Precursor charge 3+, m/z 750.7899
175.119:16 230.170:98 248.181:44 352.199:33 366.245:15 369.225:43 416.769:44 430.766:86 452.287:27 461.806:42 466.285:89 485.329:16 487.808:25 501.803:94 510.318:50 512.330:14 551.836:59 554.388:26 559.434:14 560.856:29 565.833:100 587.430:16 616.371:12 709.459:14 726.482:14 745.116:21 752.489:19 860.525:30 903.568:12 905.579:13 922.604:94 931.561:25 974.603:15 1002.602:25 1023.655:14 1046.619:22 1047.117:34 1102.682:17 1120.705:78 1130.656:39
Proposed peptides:
- (+229.16)-K(+229.16)GSEAAQPTPVK(+229.16)PPR 0.99
Molecular formula: C92[13C]12H175N24[15N]3O27
Calculated monoisotopic mass: 2249.3464 Da
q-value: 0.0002
Source protein: Caveolae-associated protein 3 (Cavin3, Q9Z1H9)
Protein's organism: Rattus norvegicus
Neutral mass: 2249.348 Da
Order not fixed by the main ion series: G2-S3, P10-V11
Peak labels: 175.119 = y1, 230.170 = cleaved tag, 352.199 = y3-NH3, 366.245 = b3++, 369.225 = y3, 430.766 = b4++, 461.806 = y6++, 466.285 = b5++, 501.803 = b6++, 512.330 = y7++, 554.388 = PVK(+229.16) internal, 559.434 = a1, 560.856 = y8++, 565.833 = b7++, 587.430 = b1, 616.371 = y9-NH3++, 709.459 = y4-NH3, 726.482 = y4, 745.116 = prec-NH3+++, 752.489 = PTPVK(+229.16) internal, 860.525 = b4, 903.568 = a5, 905.579 = y6-NH3, 922.604 = y6, 931.561 = b5, 974.603 = a6, 1002.602 = b6, 1023.655 = y7, 1120.705 = y8, 1130.656 = b7

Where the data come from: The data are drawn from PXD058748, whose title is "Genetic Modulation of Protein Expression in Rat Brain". organism=Rattus norvegicus. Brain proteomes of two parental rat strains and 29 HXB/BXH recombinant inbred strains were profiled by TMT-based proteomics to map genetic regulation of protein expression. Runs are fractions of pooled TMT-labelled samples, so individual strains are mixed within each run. Experimental condition: material: whole brain. Protein digestion was performed with trypsin. Fragmentation: HCD; instrument: Orbitrap Fusion.